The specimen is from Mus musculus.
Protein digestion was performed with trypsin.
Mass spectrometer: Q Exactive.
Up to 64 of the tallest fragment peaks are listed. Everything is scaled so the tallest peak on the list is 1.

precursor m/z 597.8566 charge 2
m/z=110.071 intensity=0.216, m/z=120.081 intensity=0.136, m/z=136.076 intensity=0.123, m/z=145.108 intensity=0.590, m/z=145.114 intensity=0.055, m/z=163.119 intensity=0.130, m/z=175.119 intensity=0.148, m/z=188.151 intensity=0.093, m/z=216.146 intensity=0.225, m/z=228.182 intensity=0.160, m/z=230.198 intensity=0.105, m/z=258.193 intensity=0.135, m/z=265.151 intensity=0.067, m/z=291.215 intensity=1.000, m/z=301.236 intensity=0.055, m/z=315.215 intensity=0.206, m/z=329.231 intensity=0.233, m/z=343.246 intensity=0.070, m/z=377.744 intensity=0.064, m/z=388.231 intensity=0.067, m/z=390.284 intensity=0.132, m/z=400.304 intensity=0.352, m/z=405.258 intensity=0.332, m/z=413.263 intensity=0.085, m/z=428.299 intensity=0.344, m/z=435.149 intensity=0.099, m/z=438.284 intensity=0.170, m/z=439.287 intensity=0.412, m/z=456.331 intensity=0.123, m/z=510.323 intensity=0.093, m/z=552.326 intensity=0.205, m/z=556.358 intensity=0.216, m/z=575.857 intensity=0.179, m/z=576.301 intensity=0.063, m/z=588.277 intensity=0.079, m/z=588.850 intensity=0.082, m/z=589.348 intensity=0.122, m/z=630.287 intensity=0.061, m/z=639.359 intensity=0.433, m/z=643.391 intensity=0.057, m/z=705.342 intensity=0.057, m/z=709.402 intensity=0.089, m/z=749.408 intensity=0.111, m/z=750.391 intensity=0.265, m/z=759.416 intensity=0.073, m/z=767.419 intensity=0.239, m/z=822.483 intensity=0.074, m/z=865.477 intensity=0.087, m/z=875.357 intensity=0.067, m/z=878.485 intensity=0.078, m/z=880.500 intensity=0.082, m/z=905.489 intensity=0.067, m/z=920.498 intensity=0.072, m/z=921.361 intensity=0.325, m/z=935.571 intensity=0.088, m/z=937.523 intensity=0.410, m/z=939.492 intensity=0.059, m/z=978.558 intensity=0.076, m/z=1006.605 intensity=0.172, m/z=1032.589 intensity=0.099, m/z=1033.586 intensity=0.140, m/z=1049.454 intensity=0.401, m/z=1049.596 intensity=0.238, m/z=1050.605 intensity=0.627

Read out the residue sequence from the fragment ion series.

The precursor, m/z 597.8566 with charge state 2+, has neutral mass 1193.699 Da.

Start at 19.018 (water plus a proton) and follow the y series from the C-terminus:
y1 291.215: +272.197 = K(+144.10)
y2 405.258: +114.043 = N
y3 552.326: +147.068 = F
y4 639.359: +87.033 = S
y5 767.419: +128.060 = Q
y6 880.500: +113.081 = L/I
y7 937.523: +57.023 = G
Last y ion to MH+: 257.18 = L/I with the terminal +144.10

Series: b; read from: N-terminus; start: a proton (1.007):
b1 258.193: +257.186 = L/I with the terminal +144.10
b2 315.215: +57.022 = G
b3 428.299: +113.084 = L/I
b4 556.358: +128.059 = Q
b5 643.391: +87.033 = S
From the last b ion to the whole peptide (MH+, less water): 533.30 = a gap of unknown composition

The assignment is (itraq4)-LGIQSFNK(itraq4), and calculation gives its mass as 1193.701 Da. The mass differences alone cannot distinguish L from I.

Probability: 0.99
Marked peaks: imm F 120.081, tag ion 145.108, a(1) 230.198, b(1) 258.193, y(1) 291.215, b(2) 315.215, y(2)-NH3 388.231, a(3) 400.304, y(2) 405.258, b(3) 428.299, y(3) 552.326, b(4) 556.358, precursor-H2O^2+ 588.850, precursor-NH3^2+ 589.348, y(4) 639.359, b(5) 643.391, y(5)-H2O 749.408, y(5)-NH3 750.391, y(5) 767.419, y(6) 880.500, y(7)-NH3 920.498, y(7) 937.523